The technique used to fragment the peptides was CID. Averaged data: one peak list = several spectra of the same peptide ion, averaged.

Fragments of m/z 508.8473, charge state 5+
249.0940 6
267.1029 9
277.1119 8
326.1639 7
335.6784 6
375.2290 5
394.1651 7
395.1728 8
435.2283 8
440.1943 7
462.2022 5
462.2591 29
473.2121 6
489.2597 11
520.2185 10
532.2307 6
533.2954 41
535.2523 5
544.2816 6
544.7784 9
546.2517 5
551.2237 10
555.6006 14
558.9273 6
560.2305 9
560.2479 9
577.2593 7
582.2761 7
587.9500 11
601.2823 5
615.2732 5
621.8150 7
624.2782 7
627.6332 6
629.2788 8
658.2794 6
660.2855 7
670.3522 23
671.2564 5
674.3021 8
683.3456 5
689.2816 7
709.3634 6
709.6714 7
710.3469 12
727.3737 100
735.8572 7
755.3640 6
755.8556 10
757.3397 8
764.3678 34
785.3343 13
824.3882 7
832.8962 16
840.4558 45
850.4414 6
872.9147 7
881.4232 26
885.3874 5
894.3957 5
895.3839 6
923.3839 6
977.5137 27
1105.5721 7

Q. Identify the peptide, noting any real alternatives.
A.
* AMNPVEHPHGGGNHQHIGHASTVR | 0.99

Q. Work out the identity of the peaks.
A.
EH-H2O internal	249.0940
EH internal	267.1029
PVE internal	326.1639
y6++	335.6784
y3+	375.2290
y4+	462.2591
y9++	489.2597
PHGGGN internal	520.2185
y5+	533.2954
y10-H2O++	544.2816
y10-NH3++	544.7784
y16+++	555.6006
y17+++	587.9500
y11++	621.8150
b18+++	624.2782
y6+	670.3522
y7-H2O+	709.3634
y20+++	709.6714
y7-NH3+	710.3469
y7+	727.3737
y14++	735.8572
y15-H2O++	755.3640
y15-NH3++	755.8556
y15++	764.3678
y16-NH3++	824.3882
y16++	832.8962
y8+	840.4558
y17-NH3++	872.9147
y17++	881.4232
y9+	977.5137
y10+	1105.5721

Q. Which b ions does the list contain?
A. b18.

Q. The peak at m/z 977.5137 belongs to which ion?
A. Identity of m/z 977.5137: y9+ - the last 9 residues (HIGHASTVR), charge 1+.

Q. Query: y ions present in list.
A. y3, y4, y5, y6, y7, y8, y9, y10, y11, y14, y15, y16, y17 and y20.

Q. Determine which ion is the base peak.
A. That's y7+ at m/z 727.3737, in other words the last 7 residues (GHASTVR), charge 1+.